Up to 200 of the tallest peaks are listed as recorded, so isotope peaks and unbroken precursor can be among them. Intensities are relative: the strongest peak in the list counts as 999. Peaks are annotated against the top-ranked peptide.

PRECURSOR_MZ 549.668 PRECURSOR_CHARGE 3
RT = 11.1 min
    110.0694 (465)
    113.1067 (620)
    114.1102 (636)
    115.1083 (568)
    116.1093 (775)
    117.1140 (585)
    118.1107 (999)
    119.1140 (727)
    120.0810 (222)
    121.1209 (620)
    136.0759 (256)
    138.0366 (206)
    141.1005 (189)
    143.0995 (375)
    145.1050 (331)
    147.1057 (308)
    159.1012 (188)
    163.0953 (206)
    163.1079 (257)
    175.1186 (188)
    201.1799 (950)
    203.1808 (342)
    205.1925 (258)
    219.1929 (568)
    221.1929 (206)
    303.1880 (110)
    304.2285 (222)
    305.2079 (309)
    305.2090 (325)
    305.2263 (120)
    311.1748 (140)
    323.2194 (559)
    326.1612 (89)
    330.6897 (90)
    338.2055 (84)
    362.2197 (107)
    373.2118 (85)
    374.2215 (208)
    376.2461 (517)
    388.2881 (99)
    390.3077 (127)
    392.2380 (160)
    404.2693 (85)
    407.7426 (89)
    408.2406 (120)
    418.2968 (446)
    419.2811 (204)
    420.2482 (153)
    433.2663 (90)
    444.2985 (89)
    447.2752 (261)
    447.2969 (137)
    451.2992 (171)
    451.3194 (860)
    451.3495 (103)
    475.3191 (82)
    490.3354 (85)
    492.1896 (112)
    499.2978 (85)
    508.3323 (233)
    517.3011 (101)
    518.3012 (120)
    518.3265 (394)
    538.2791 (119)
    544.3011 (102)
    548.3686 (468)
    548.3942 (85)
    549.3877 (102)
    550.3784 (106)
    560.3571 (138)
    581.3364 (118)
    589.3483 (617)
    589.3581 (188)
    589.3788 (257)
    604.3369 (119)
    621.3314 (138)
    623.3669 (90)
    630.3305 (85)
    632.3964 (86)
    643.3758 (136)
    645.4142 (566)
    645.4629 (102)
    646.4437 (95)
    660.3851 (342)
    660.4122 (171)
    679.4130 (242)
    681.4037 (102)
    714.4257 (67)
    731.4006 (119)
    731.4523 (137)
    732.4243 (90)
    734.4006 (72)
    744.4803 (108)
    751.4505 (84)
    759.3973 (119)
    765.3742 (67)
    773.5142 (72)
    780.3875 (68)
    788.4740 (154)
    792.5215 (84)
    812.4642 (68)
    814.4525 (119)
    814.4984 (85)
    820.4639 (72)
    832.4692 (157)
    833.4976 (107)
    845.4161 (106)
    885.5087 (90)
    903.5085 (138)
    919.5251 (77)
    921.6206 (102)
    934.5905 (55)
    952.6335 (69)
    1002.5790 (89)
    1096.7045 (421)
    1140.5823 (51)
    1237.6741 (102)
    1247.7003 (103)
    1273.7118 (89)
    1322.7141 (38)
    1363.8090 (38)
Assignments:
y(1) 451.3194
y(3) 645.4142
y(3)²⁺ 323.2194
y(4) 744.4803
b(1) 376.2461
b(2) 447.2752
b(3) 518.3265
b(4) 589.3581
b(5) 660.3851
b(7) 832.4692
b(8) 903.5085
b(9) 1002.5790
b(7)-H2O 814.4525
b(8)-H2O 885.5087
a(2) 419.2811
a(3) 490.3354
a(5) 632.3964
intact tag 305.2090
reporter ion 113.1067
reporter ion 114.1102
reporter ion 115.1083
reporter ion 116.1093
reporter ion 117.1140
reporter ion 118.1107
reporter ion 119.1140
reporter ion 121.1209
Interpretation: (itraq8)-AAAAAATAVPPK(itraq8) - secure, 99%
Elemental formula: C60[13C]14H127N19[15N]2O20
Monoisotopic mass: 1645.9977 Da
Matched intensity: 40%
Cleavages seen: 9 of 11
Order not shown by the fragments: A6-T7

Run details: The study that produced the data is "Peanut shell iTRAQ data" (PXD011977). The origin of the sample is Arachis hypogaea. Digestion of the proteins employed trypsin. Mass spectrometer: TripleTOF 5600.